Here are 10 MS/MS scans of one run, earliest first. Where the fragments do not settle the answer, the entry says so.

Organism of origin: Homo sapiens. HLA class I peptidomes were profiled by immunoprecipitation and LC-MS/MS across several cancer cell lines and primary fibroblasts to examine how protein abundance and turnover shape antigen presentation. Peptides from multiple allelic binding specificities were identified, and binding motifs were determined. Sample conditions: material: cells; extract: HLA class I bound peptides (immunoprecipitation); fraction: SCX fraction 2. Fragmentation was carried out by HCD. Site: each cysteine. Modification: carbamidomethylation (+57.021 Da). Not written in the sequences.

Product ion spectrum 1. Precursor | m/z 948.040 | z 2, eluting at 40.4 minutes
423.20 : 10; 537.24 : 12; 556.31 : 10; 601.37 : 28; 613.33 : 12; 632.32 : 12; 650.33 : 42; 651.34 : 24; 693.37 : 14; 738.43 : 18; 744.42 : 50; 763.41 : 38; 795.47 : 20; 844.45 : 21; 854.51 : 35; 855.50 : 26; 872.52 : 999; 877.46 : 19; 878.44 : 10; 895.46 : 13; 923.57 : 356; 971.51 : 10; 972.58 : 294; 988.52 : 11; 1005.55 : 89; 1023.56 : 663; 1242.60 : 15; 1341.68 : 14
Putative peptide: TLVLLM[Oxidation]GKEGVHGGLINK
Match probability: 60%
Interpreted peaks: [(601.37, "y6"), (738.43, "y7"), (1023.56, "y10"), (744.42, "b7"), (872.52, "b8"), (1005.55, "y10-H2O"), (854.51, "b8-H2O"), (855.50, "b8-NH3"), (423.20, "internal EGVH")]

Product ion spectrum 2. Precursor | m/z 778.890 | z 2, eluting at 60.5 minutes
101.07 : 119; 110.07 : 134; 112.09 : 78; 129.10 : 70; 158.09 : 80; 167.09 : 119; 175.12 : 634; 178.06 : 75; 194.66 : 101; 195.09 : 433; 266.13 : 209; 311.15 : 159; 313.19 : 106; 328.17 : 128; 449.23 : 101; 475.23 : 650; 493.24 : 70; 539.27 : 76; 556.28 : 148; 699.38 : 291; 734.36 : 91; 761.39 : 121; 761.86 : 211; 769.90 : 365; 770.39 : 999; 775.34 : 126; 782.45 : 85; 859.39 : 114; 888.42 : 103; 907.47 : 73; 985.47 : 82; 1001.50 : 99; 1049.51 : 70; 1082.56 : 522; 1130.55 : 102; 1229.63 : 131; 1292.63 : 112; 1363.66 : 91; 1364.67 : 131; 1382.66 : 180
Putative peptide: NGRVEIIANDQGN[Deamidated]R
Match probability: 90%
Other candidates: NGRVEIIANDQ[Deamidated]GNR 10%
Same sequence; the site is what is uncertain.
Share of listed intensity explained: 46% | Backbone bonds with an ion: 7 of 13
Interpreted peaks for the first candidate: [(175.12, "y1"), (475.23, "y4"), (775.34, "y7"), (888.42, "y8"), (1001.50, "y9"), (1130.55, "y10"), (1229.63, "y11"), (328.17, "b3"), (556.28, "b5"), (782.45, "b7"), (1082.56, "b10"), (1382.66, "b13"), (158.09, "y1-NH3"), (311.15, "b3-NH3"), (1364.67, "b13-H2O"), (101.07, "imm Q"), (112.09, "imm R-NH3")]

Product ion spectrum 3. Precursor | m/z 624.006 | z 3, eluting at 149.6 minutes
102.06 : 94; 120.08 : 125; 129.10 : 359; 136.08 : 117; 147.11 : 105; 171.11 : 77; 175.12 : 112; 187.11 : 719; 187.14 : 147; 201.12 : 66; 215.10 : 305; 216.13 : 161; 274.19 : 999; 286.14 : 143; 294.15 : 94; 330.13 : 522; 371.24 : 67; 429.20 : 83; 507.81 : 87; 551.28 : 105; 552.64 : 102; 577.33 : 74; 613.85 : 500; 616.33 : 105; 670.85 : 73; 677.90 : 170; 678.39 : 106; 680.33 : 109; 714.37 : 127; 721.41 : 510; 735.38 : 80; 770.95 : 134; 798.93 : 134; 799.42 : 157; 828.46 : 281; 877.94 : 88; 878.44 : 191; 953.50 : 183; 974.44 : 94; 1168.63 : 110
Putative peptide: DVDVSKPDLTAALRDVR
Match probability: 99%
Share of listed intensity explained: 60% | Backbone bonds with an ion: 8 of 16
Interpreted peaks: [(175.12, "y1"), (274.19, "y2"), (507.81, "y9^2"), (613.85, "y11^2"), (677.90, "y12^2"), (721.41, "y13^2"), (770.95, "y14^2"), (828.46, "y15^2"), (552.64, "y15^3"), (215.10, "b2"), (330.13, "b3"), (429.20, "b4"), (187.11, "a2"), (216.13, "internal SK")]

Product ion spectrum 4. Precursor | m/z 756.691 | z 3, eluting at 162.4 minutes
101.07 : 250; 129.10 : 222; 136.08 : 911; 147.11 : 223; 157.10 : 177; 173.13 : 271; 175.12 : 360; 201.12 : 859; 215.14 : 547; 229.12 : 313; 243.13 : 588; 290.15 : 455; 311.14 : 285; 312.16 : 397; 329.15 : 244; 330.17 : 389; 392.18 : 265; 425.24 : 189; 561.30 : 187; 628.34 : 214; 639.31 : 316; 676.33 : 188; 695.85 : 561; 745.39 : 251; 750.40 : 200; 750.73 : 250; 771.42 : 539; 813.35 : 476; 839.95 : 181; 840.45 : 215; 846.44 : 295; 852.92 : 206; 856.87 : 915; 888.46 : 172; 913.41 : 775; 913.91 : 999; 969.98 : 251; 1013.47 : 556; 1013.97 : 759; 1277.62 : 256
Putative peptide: LESIISGAALMADSSCTRDDR
Match probability: 90%
Share of listed intensity explained: 51% | Backbone bonds with an ion: 8 of 20
Interpreted peaks: [(175.12, "y1"), (290.15, "y2"), (813.35, "y15^2"), (856.87, "y16^2"), (913.41, "y17^2"), (1013.47, "y19^2"), (243.13, "b2"), (330.17, "b3"), (771.42, "b8"), (312.16, "b3-H2O"), (425.24, "b4-H2O"), (215.14, "a2"), (913.91, "y17^2 isotope"), (1013.97, "y19^2 isotope")]

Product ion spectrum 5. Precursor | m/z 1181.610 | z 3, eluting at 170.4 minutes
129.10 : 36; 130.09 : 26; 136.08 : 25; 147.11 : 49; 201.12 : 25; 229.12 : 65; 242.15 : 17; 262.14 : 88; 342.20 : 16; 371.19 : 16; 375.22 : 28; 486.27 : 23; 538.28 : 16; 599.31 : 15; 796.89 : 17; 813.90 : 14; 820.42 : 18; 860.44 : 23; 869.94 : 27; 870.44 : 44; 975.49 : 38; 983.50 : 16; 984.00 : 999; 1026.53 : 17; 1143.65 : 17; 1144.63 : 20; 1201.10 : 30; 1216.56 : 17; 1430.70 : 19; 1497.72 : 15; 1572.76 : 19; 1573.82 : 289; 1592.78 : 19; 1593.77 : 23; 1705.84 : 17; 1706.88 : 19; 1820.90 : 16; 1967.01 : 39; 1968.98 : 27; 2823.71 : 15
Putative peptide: INTEFKNTRTNEKVELQELNDRFANYIDK
Match probability: 90%
Share of listed intensity explained: 71% | Backbone bonds with an ion: 9 of 28
Interpreted peaks: [(147.11, "y1"), (262.14, "y2"), (375.22, "y3"), (538.28, "y4"), (870.44, "y7"), (1026.53, "y8"), (1497.72, "y12"), (869.94, "y14^2"), (1967.01, "y16"), (984.00, "y16^2"), (129.10, "y1-H2O"), (130.09, "y1-NH3"), (975.49, "y16-NH3^2"), (1430.70, "b12-H2O"), (201.12, "internal VE-CO"), (229.12, "internal VE"), (242.15, "internal LQ"), (342.20, "internal VEL"), (371.19, "internal ELQ"), (136.08, "imm Y")]

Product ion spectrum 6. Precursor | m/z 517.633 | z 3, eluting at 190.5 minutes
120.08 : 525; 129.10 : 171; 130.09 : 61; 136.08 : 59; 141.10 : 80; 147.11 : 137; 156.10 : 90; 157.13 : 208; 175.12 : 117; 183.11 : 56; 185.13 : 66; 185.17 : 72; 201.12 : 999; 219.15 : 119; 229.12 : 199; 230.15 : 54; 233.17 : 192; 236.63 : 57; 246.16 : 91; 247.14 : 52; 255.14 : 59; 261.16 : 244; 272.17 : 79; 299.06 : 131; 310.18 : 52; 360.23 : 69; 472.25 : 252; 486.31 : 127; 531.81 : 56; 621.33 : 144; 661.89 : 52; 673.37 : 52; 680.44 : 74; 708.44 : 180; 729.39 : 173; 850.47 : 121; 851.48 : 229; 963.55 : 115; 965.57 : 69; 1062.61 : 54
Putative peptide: N[Deamidated]ILFVITKPDVYK
Match probability: 99%
Share of listed intensity explained: 61% | Backbone bonds with an ion: 7 of 12
Interpreted peaks: [(147.11, "y1"), (310.18, "y2"), (621.33, "y5"), (850.47, "y7"), (963.55, "y8"), (1062.61, "y9"), (531.81, "y9^2"), (661.89, "y11^2"), (229.12, "b2"), (129.10, "y1-H2O"), (130.09, "y1-NH3"), (201.12, "a2"), (219.15, "internal FV-CO"), (230.15, "internal TK"), (233.17, "internal LF-CO"), (247.14, "internal FV"), (261.16, "internal LF"), (360.23, "internal LFV"), (120.08, "imm F"), (136.08, "imm Y")]

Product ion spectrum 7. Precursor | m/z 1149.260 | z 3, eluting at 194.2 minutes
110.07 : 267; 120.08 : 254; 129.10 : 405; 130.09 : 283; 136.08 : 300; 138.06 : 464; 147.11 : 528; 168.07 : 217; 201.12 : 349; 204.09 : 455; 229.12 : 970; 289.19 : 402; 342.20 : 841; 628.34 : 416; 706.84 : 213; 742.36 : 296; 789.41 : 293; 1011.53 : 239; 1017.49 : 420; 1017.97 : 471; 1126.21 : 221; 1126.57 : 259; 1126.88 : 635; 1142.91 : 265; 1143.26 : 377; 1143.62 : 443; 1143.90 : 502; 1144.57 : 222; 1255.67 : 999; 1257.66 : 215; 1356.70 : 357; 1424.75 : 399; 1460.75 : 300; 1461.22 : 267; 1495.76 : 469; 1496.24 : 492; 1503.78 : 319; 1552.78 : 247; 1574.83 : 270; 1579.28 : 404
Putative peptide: VEIIAN[Deamidated]DQGNRITPSYVAFTPEGERLIGDAAK
Match probability: 30%
Other candidates: VEIIANDQGN[Deamidated]RITPSYVAFTPEGERLIGDAAK 25%; VEIIANDQ[Deamidated]GNRITPSYVAFTPEGERLIGDAAK 25%; VEIIANDQGNRITPSYVAFTPEGERLIGDAAK picked at isotope +1 5%
Interpreted peaks for the first candidate: [(147.11, "y1"), (289.19, "y3"), (1255.67, "y12"), (628.34, "y12^2"), (1356.70, "y13"), (1503.78, "y14"), (1574.83, "y15"), (1460.75, "y27^2"), (1496.24, "y28^2"), (1552.78, "y29^2"), (229.12, "b2"), (342.20, "b3"), (1144.57, "b21^2"), (1579.28, "b29^2"), (129.10, "y1-H2O"), (130.09, "y1-NH3"), (201.12, "a2"), (1143.26, "prec-H2O^3"), (120.08, "imm F"), (136.08, "imm Y")]

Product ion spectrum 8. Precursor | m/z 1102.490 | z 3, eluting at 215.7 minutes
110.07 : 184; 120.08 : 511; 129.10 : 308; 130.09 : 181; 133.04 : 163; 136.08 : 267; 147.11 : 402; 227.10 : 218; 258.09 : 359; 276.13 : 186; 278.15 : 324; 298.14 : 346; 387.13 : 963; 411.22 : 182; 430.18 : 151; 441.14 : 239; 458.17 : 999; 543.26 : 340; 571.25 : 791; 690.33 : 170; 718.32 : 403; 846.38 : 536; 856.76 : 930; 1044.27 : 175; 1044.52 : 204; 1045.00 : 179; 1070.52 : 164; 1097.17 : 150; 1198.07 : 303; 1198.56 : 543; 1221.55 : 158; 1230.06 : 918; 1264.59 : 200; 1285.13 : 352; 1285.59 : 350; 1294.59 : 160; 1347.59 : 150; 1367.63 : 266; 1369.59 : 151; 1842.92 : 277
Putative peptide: CPEALFQPCFLGMESCGIHETTFNSIMK picked at isotope +1
Match probability: 90%
Share of listed intensity explained: 57% | Backbone bonds with an ion: 9 of 27
Interpreted peaks: [(147.11, "y1"), (278.15, "y2"), (1070.52, "y9"), (258.09, "b2"), (387.13, "b3"), (458.17, "b4"), (571.25, "b5"), (718.32, "b6"), (846.38, "b7"), (129.10, "y1-H2O"), (130.09, "y1-NH3"), (133.04, "a1"), (430.18, "a4"), (543.26, "a5"), (690.33, "a6"), (227.10, "internal PE"), (276.13, "internal FQ"), (298.14, "internal PEA"), (411.22, "internal PEAL"), (110.07, "imm H"), (120.08, "imm F")]

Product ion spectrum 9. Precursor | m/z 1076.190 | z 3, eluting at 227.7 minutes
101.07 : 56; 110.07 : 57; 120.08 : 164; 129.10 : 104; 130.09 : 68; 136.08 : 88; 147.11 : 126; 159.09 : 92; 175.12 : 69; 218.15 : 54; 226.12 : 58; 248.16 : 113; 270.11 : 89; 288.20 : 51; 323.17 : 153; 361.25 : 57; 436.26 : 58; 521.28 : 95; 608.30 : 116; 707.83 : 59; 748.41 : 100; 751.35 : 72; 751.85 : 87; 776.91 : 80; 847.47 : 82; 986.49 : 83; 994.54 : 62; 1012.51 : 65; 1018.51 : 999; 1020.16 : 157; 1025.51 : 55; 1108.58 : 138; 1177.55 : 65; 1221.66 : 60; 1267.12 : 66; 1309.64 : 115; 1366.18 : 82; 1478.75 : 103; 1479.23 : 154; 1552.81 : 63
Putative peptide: GDPPQLSNSEEREFSPSFINFVNLCLTK picked at isotope +1
Match probability: 90%
Share of listed intensity explained: 66% | Backbone bonds with an ion: 13 of 27
Interpreted peaks: [(147.11, "y1"), (248.16, "y2"), (361.25, "y3"), (521.28, "y4"), (748.41, "y6"), (847.47, "y7"), (994.54, "y8"), (1108.58, "y9"), (1552.81, "y13"), (776.91, "y13^2"), (1309.64, "y22^2"), (1366.18, "y23^2"), (1018.51, "y26^3"), (270.11, "b3"), (608.30, "b6"), (129.10, "y1-H2O"), (130.09, "y1-NH3"), (323.17, "internal PPQ"), (436.26, "internal PPQL"), (101.07, "imm Q"), (120.08, "imm F")]

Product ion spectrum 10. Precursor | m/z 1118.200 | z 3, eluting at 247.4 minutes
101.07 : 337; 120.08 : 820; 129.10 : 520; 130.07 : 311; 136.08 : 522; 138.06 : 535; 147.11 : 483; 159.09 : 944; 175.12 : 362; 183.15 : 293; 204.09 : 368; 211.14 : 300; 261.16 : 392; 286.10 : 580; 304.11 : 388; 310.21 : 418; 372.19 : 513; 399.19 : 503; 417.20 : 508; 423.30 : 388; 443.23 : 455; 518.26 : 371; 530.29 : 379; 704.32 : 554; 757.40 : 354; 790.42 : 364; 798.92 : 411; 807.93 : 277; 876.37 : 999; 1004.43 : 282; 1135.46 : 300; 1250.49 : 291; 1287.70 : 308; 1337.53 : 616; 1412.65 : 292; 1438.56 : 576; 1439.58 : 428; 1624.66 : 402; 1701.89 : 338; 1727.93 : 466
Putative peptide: DSTLIMQLLRDNLTLWTSDMQGDGEEQNK picked at isotope +1
Match probability: 90%
Share of listed intensity explained: 61% | Backbone bonds with an ion: 15 of 28
Interpreted peaks: [(147.11, "y1"), (261.16, "y2"), (518.26, "y4"), (704.32, "y6"), (876.37, "y8"), (1004.43, "y9"), (1135.46, "y10"), (1250.49, "y11"), (1337.53, "y12"), (1624.66, "y14"), (304.11, "b3"), (417.20, "b4"), (530.29, "b5"), (757.40, "b13^2"), (807.93, "b14^2"), (1727.93, "b15"), (129.10, "y1-H2O"), (372.19, "y3-NH3"), (286.10, "b3-H2O"), (399.19, "b4-H2O"), (798.92, "b14-H2O^2"), (101.07, "imm Q"), (159.09, "imm W")]